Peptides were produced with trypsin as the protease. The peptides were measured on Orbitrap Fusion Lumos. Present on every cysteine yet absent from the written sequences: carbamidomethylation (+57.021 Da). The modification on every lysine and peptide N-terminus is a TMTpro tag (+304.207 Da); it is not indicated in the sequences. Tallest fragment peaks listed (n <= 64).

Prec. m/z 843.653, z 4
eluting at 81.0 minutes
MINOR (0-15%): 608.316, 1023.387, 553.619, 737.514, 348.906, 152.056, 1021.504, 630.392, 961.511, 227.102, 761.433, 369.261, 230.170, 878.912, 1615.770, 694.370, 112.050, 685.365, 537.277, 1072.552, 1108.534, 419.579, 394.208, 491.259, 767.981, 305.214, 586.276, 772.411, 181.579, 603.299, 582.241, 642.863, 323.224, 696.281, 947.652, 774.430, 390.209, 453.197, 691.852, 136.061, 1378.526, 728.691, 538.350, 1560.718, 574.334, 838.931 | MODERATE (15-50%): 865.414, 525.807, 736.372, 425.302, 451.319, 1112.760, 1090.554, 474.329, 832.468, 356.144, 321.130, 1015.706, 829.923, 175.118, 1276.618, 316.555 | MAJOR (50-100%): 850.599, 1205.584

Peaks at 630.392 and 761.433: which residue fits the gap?
That is a gap of 131.041, so it matches methionine (M) (residue mass 131.040).

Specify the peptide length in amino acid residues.
23 amino acid residues.

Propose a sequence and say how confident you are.
EKDS[Phospho]PHMQDPNQADEEAMTQIIR
Certainty: confident
Also possible: n/a

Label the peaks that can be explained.
y1 +R at 175.118 | y5 at 630.392 | y6 +M at 761.433 | y7 +A at 832.468 | y8 +E at 961.511 | y9 +E at 1090.554 | y10 +D at 1205.584 | y10++ at 603.299 | y11 +A at 1276.618 | y14 +PNQ at 1615.770 | b6++ at 691.852 | b9++ +MQD at 878.912 | b9+++ at 586.276 | y9-H2O at 1072.552 | b4-H3PO4++ at 525.807 | b5-H3PO4++ at 574.334 | b6-H3PO4++ at 642.863 | b8-H3PO4++ at 772.411 | b9-H3PO4++ at 829.923 | whole tag at 305.214